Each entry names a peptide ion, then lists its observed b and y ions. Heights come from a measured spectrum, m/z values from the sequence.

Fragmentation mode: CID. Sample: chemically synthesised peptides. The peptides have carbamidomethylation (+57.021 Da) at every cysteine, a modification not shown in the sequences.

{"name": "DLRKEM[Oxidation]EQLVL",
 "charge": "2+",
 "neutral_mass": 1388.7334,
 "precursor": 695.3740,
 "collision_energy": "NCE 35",
 "mz": [229.118, 231.170, 344.254, 385.219, 395.200, 459.721, 472.313, 503.268, 513.314, 523.750, 580.292, 601.356, 629.827, 637.860, 642.357, 748.391, 789.392, 877.434, 918.435, 1005.529, 1046.494, 1159.578, 1161.630, 1258.646],
 "intensity": [9, 10, 6, 72, 19, 41, 10, 10, 36, 78, 233, 8, 1000, 306, 55, 7, 61, 9, 61, 12, 61, 26, 3, 2],
 "label": ["b2", "y2", "y3", "b3", "b6^2+", "b7^2+", "y4", "y8^2+", "b4", "b8^2+", "b9^2+", "y5", "b10^2+", "y10^2+", "b5", "y6", "b6", "y7", "b7", "y8", "b8", "b9", "y9", "b10"]}

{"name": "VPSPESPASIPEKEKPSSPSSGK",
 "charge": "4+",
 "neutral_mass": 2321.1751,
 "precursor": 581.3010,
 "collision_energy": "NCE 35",
 "mz": [197.128, 204.134, 238.129, 281.645, 284.160, 291.166, 292.159, 325.161, 335.173, 373.688, 377.872, 378.198, 381.213, 420.886, 437.735, 453.237, 475.251, 490.931, 526.279, 543.621, 558.630, 562.283, 566.304, 597.288, 604.983, 616.651, 630.825, 647.997, 649.002, 649.315, 678.013, 679.352, 680.348, 707.023, 709.359, 724.867, 726.030, 735.894, 741.709, 746.368, 765.378, 779.410, 788.914, 814.928, 837.441, 852.410, 863.455, 874.463, 906.971, 924.473, 965.494, 971.492, 1003.505, 1020.018, 1060.031, 1131.600, 1191.589, 1260.643, 1319.684, 1357.696],
 "intensity": [39, 1, 11, 1, 41, 4, 1, 4, 1, 77, 22, 22, 1, 1, 7, 463, 41, 27, 3, 10, 16, 23, 54, 32, 143, 3, 27, 59, 14, 21, 2, 1000, 914, 2, 724, 13, 5, 57, 190, 93, 41, 128, 51, 25, 2, 100, 137, 10, 102, 7, 70, 29, 6, 22, 1, 1, 4, 1, 1, 1],
 "label": ["b2", "y2", "y5^2+", "y6^2+", "b3", "y3", "y9^3+", "y7^2+", "y10^3+", "y8^2+", "y11^3+", "y4", "b4", "y12^3+", "y9^2+", "y13^3+", "y5", "y14^3+", "b15^3+", "y16^3+", "b16^3+", "y6", "y11^2+", "b6", "y18^3+", "b18^3+", "y12^2+", "y19^3+", "b19^3+", "y7", "b20^3+", "y13^2+", "y20^3+", "b21^3+", "y21^3+", "b14^2+", "b22^3+", "y14^2+", "y22^3+", "y8", "b8", "y15^2+", "b15^2+", "y16^2+", "b16^2+", "b9", "y17^2+", "y9", "y18^2+", "b18^2+", "b10", "y19^2+", "y10", "y20^2+", "b21^2+", "y11", "b12", "y12", "b13", "y13"]}

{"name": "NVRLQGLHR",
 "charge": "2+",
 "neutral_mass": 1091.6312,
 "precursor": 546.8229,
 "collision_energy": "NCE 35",
 "mz": [175.119, 214.119, 242.156, 306.185, 312.178, 362.217, 370.220, 391.238, 425.262, 440.267, 459.767, 482.283, 483.304, 489.801, 610.342, 611.362, 668.384, 723.426, 781.468, 879.527, 918.527, 978.596],
 "intensity": [336, 53, 15, 9, 87, 15, 127, 21, 61, 76, 266, 215, 97, 193, 136, 119, 52, 397, 354, 20, 1000, 8],
 "label": ["y1", "b2", "b4^2+", "b5^2+", "y2", "y6^2+", "b3", "b7^2+", "y3", "y7^2+", "b8^2+", "y4", "b4", "y8^2+", "y5", "b5", "b6", "y6", "b7", "y7", "b8", "y8"]}

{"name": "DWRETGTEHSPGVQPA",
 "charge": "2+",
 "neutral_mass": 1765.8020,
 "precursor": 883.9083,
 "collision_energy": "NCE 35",
 "mz": [302.114, 315.166, 414.235, 458.215, 461.225, 471.256, 488.212, 540.259, 556.741, 568.309, 587.257, 590.783, 600.257, 648.784, 655.305, 655.341, 677.295, 688.305, 726.829, 733.355, 745.326, 790.858, 792.400, 826.395, 839.384, 846.374, 921.442, 975.417, 1022.490, 1079.512, 1112.476, 1180.559, 1199.508, 1296.560, 1309.602, 1353.582, 1452.650, 1465.703, 1580.709],
 "intensity": [1, 16, 19, 8, 1, 5, 1, 4, 6, 183, 21, 2, 15, 9, 80, 80, 34, 23, 129, 271, 11, 1000, 75, 646, 129, 38, 11, 71, 6, 19, 149, 17, 248, 4, 10, 18, 90, 6, 31],
 "label": ["b2", "y3", "y4", "b3", "y9^2+", "y5", "b8^2+", "y11^2+", "b9^2+", "y6", "b4", "y12^2+", "b10^2+", "b11^2+", "y13^2+", "y7", "b12^2+", "b5", "b13^2+", "y14^2+", "b6", "b14^2+", "y8", "y15^2+", "b15^2+", "b7", "y9", "b8", "y10", "y11", "b9", "y12", "b10", "b11", "y13", "b12", "b13", "y14", "b14"]}

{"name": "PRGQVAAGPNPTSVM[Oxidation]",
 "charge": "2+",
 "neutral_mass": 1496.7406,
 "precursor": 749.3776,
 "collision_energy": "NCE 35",
 "mz": [254.161, 265.122, 311.183, 352.154, 369.206, 439.241, 453.201, 474.754, 523.281, 538.310, 550.254, 573.804, 609.347, 617.320, 664.297, 666.855, 680.384, 700.851, 737.405, 761.350, 818.371, 834.458, 889.408, 948.501, 960.445, 1045.554, 1059.514, 1146.601, 1187.573, 1233.633, 1244.594, 1332.702],
 "intensity": [39, 67, 12, 71, 1, 87, 15, 33, 44, 377, 708, 185, 592, 296, 49, 632, 949, 10, 279, 110, 678, 36, 381, 1000, 282, 21, 54, 223, 6, 118, 60, 109],
 "label": ["b2", "y2", "b3", "y3", "b8^2+", "b4", "y4", "b10^2+", "b11^2+", "b5", "y5", "b12^2+", "b6", "b13^2+", "y6", "b14^2+", "b7", "y14^2+", "b8", "y7", "y8", "b9", "y9", "b10", "y10", "b11", "y11", "b12", "y12", "b13", "y13", "b14"]}

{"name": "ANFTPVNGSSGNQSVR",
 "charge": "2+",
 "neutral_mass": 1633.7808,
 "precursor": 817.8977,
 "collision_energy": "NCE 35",
 "mz": [274.187, 333.156, 361.219, 434.203, 446.218, 489.278, 503.239, 531.256, 601.300, 603.321, 630.325, 651.823, 660.342, 725.358, 744.367, 747.374, 782.379, 801.389, 834.406, 888.421, 891.428, 975.453, 1005.471, 1032.474, 1104.539, 1146.517, 1201.592, 1274.576, 1302.640, 1361.608, 1449.708, 1460.676],
 "intensity": [21, 74, 31, 222, 13, 35, 25, 34, 525, 50, 82, 271, 121, 201, 112, 184, 157, 104, 75, 59, 278, 19, 211, 5, 34, 23, 1000, 46, 100, 22, 13, 28],
 "label": ["y2", "b3", "y3", "b4", "y9^2+", "y4", "y10^2+", "b5", "y12^2+", "y5", "b6", "y13^2+", "y6", "y14^2+", "b7", "y7", "y15^2+", "b8", "y8", "b9", "y9", "b10", "y10", "b11", "y11", "b12", "y12", "b13", "y13", "b14", "y14", "b15"]}

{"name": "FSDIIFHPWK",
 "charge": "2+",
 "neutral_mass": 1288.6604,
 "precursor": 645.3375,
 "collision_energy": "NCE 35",
 "mz": [235.108, 333.192, 350.135, 357.690, 414.232, 430.245, 463.219, 470.774, 479.245, 528.287, 567.304, 571.803, 572.285, 576.303, 714.372, 723.371, 827.456, 860.430, 940.540, 957.483, 1055.567, 1142.599, 1143.562],
 "intensity": [60, 122, 401, 10, 30, 698, 266, 67, 11, 339, 300, 260, 260, 187, 842, 97, 1000, 510, 220, 33, 202, 51, 146],
 "label": ["b2", "y2", "b3", "y5^2+", "y6^2+", "y3", "b4", "y7^2+", "b8^2+", "y8^2+", "y4", "y9^2+", "b9^2+", "b5", "y5", "b6", "y6", "b7", "y7", "b8", "y8", "y9", "b9"]}

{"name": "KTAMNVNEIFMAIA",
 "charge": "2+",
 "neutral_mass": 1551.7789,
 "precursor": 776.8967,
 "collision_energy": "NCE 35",
 "mz": [230.150, 274.176, 301.187, 405.217, 432.228, 501.258, 546.270, 552.285, 574.792, 640.312, 645.339, 665.369, 675.831, 732.373, 759.382, 794.412, 888.424, 908.455, 1001.508, 1007.523, 1121.566, 1148.577, 1252.606, 1279.617, 1323.644, 1350.654, 1463.739],
 "intensity": [1, 4, 5, 11, 14, 2, 10, 49, 11, 73, 44, 9, 738, 1000, 36, 2, 16, 31, 54, 4, 8, 36, 6, 33, 1, 63, 1],
 "label": ["b2", "y3", "b3", "y4", "b4", "b9^2+", "b5", "y5", "b10^2+", "b11^2+", "b6", "y6", "b12^2+", "b13^2+", "b7", "y7", "b8", "y8", "b9", "y9", "y10", "b10", "y11", "b11", "y12", "b12", "b13"]}

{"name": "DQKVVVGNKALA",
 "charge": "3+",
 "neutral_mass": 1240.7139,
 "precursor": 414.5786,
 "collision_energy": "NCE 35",
 "mz": [203.139, 236.132, 244.093, 258.661, 274.176, 285.666, 287.171, 335.200, 336.706, 363.711, 372.188, 386.240, 402.271, 435.774, 471.256, 499.821, 516.314, 520.298, 563.851, 570.325, 573.336, 576.840, 669.393, 672.404, 726.414, 771.472, 840.457, 870.541, 968.552],
 "intensity": [41, 5, 105, 23, 8, 146, 155, 473, 642, 142, 31, 75, 104, 11, 165, 329, 207, 440, 17, 716, 1000, 809, 131, 263, 12, 7, 12, 1, 1],
 "label": ["y2", "b4^2+", "b2", "y5^2+", "y3", "b5^2+", "y6^2+", "b6^2+", "y7^2+", "b7^2+", "b3", "y8^2+", "y4", "y9^2+", "b4", "y10^2+", "y5", "b10^2+", "y11^2+", "b5", "y6", "b11^2+", "b6", "y7", "b7", "y8", "b8", "y9", "b9"]}